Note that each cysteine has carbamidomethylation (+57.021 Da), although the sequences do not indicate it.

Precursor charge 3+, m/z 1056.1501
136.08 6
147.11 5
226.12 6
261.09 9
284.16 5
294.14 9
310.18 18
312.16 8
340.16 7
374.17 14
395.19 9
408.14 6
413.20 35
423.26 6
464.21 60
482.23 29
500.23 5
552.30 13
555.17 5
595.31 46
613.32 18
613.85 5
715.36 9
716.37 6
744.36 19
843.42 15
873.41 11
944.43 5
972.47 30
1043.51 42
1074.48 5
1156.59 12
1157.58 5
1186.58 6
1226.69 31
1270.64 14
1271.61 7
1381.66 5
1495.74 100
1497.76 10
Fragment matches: y1 at 147.11; y2 at 310.18; y3 at 423.26; y4 at 552.30; y5 at 715.36; y6 at 843.42; y7 at 972.47; y8 at 1043.51; y9 at 1156.59; y10 at 1270.64; y12 at 1495.74; b3 at 312.16; b4 at 413.20; b5 at 500.23; b6 at 613.32; b7 at 744.36; b8 at 873.41; y11-NH3 at 1381.66; b3-H2O at 294.14; b4-H2O at 395.19; b5-H2O at 482.23; b6-H2O at 595.31; a3 at 284.16; int PQ at 226.12; int ME at 261.09; int PQN at 340.16; int LME at 374.17; int YED at 408.14; int M(ox)YED at 555.17; imm(Y) at 136.08
Sequence: (pyro)-QTVTSLMEIM(ox)YEDMPQNLAEQYEIYK 65%; (pyro)-QTVTSLMEIMYEDM(ox)PQNLAEQYEIYK 30%
The fragments leave the site open.
Protein's organism: Staphylococcus aureus
Neutral mass: 3165.428 Da

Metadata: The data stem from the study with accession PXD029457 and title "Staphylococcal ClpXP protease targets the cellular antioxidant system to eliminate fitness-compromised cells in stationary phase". This sample is of Staphylococcus aureus origin. Digestion: trypsin. The mass spectrometer was Orbitrap Fusion Lumos.